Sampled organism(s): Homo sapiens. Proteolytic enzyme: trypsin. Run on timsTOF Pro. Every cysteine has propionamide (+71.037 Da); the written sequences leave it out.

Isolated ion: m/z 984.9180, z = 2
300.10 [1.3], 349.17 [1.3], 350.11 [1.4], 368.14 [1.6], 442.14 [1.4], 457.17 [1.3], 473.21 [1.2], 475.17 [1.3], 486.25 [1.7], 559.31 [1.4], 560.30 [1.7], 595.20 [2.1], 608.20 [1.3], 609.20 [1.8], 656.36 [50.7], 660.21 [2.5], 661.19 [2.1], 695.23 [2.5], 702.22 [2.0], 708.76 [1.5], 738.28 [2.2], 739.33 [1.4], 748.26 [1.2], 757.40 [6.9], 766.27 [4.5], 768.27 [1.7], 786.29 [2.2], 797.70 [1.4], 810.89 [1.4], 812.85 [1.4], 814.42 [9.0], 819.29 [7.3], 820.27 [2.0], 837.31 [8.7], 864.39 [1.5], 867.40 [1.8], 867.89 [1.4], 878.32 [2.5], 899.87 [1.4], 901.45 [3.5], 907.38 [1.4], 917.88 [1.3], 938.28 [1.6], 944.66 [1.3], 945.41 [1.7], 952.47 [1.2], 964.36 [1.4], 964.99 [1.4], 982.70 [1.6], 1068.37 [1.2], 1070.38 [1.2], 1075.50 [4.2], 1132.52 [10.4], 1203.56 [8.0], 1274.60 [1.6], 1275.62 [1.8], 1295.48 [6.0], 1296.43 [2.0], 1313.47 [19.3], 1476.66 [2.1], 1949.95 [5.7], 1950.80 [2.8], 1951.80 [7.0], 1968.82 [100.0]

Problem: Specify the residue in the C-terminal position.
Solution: Arginine (R).

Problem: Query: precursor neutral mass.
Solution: 1967.821 Da, calculated as (m/z − 1.00728) × 2.

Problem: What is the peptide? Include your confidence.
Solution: GNSSM[Oxidation]DSAAGCSGTPPICR - 99%

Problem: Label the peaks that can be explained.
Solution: y2 at 349.17; y5 at 656.36; y6 at 757.40; y7 at 814.42; y8 at 901.45; y9 at 1075.50; y10 at 1132.52; y11 at 1203.56; y12 at 1274.60; y14 at 1476.66; b6 at 608.20; b7 at 695.23; b8 at 766.27; b9 at 837.31; b11 at 1068.37; b14 at 1313.47; b5-H2O at 475.17; b8-H2O at 748.26; b9-H2O at 819.29; b9-NH3 at 820.27; b14-H2O at 1295.48; b14-NH3 at 1296.43; a8 at 738.28; p at 1968.82

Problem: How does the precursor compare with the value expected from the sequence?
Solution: Calc. m/z 984.9140, error +4.0 ppm.

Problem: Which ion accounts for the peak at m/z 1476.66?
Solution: The ion y14 accounts for m/z 1476.66: the last 14 residues (DSAAGCSGTPPICR), charge 1+.

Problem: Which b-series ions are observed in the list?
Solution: b6, b7, b8, b9, b11 and b14.